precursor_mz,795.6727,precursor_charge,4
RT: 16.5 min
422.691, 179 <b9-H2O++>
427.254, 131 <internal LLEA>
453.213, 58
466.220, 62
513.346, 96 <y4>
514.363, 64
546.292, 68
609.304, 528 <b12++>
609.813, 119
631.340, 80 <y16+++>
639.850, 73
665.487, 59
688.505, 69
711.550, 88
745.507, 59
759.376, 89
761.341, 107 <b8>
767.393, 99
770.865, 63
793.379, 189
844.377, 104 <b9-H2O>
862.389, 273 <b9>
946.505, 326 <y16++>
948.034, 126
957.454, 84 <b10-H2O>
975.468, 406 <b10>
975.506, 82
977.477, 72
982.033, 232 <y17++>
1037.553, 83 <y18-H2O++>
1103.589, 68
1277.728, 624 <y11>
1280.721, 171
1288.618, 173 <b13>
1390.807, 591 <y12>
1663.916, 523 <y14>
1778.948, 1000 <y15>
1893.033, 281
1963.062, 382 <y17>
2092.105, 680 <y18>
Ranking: {"(cam)-KDGSASGTTLLEALDC(cam)ILPPTRPTDKPLR": 0.35}
Measured neutral mass: 3178.662 Da

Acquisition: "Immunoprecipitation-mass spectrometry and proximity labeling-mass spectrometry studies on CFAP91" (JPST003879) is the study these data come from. The sample under study is from Mus musculus. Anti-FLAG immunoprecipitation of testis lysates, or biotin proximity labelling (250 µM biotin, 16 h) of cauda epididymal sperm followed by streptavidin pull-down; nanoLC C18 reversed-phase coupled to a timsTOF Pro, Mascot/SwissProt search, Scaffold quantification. Conditions of this sample: method: nanoLC-MS/MS, timsTOF Pro. The digestion used trypsin.